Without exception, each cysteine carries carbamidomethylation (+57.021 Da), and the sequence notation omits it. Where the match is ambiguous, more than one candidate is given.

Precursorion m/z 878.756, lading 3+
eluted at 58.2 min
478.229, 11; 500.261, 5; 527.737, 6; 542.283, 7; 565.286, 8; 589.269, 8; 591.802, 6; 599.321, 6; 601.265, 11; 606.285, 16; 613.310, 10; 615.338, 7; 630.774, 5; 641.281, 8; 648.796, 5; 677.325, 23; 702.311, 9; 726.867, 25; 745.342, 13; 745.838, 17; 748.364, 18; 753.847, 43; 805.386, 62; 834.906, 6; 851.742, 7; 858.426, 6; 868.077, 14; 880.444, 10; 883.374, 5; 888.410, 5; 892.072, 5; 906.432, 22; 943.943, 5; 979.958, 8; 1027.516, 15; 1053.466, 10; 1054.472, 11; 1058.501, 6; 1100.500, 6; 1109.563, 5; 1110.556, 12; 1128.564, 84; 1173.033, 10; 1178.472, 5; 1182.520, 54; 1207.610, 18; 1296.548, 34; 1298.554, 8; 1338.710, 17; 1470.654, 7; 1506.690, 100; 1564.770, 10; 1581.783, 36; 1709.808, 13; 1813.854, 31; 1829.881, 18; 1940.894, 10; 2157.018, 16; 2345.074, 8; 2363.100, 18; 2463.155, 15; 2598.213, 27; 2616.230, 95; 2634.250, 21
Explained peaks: 478.229 y(4), 606.285 y(5), 677.325 y(6), 748.364 y(7), 805.386 y(8), 906.432 y(9), 1053.466 y(10), 1182.520 y(11), 1296.548 y(12), 1506.690 y(14), 753.847 y(14)^2+, 2363.100 y(21), 615.338 b(6), 880.444 b(8), 1027.516 b(9), 1128.564 b(10), 613.310 b(11)^2+, 1338.710 b(12), 726.867 b(13)^2+, 1581.783 b(14), 1829.881 b(16), 943.943 b(17)^2+, 2157.018 b(20), 589.269 y(5)-17, 888.410 y(9)-18, 745.342 y(14)-17^2+, 1058.501 y(19)-17^2+, 2345.074 y(21)-18, 1173.033 y(21)-18^2+, 1110.556 b(10)-18, 1207.610 b(11)-18, 1564.770 b(14)-17, 1940.894 b(18)-17, 2634.250 parent, 601.265 int. PLNEM[Oxidation], 702.311 int. PLNEM[Oxidation]T, 745.838 y(14)-17^2+ isotope, 1054.472 y(10) isotope
ID: ATVTELHQFTPLNEM[Oxidation]TGAAQMEAK, 99%
Modifications: oxidation on M15
Backbone bonds with an ion: 15 of 23
Precursor neutral mass: 2633.246 Da

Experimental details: Proteins were subjected to digestion with trypsin. Acquisition instrument: timsTOF Pro.